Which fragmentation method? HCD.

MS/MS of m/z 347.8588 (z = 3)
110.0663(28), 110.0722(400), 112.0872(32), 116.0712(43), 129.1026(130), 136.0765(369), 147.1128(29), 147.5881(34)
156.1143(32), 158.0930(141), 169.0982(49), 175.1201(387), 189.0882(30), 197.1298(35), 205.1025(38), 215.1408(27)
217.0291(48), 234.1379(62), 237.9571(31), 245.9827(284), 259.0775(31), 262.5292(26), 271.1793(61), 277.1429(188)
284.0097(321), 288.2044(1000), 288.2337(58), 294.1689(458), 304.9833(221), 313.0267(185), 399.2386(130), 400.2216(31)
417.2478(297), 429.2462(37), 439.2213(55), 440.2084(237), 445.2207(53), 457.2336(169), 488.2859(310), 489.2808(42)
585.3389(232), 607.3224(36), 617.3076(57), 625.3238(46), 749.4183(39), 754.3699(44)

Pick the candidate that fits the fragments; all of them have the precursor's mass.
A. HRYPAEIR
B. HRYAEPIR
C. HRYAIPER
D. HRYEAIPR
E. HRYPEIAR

A: HRYPAEIR. b and y ions matched to peaks: 10 for A, 7 for B, 5 for C, 5 for D and 6 for E.

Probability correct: 99%
Peak annotations:
| m/z | ion |
|---|---|
| 110.0722 | imm. H |
| 112.0872 | imm. R-NH3 |
| 136.0765 | imm. Y |
| 147.5881 | b2 2+ |
| 158.0930 | y1-NH3 |
| 169.0982 | int(PA) |
| 175.1201 | y1 |
| 271.1793 | y2-NH3 |
| 277.1429 | b2-NH3 |
| 288.2044 | y2 |
| 294.1689 | b2 |
| 399.2386 | y3-H2O |
| 400.2216 | y3-NH3 |
| 417.2478 | y3 |
| 439.2213 | b3-H2O |
| 440.2084 | b3-NH3 |
| 457.2336 | b3 |
| 488.2859 | y4 |
| 585.3389 | y5 |
| 625.3238 | b5 |
| 754.3699 | b6 |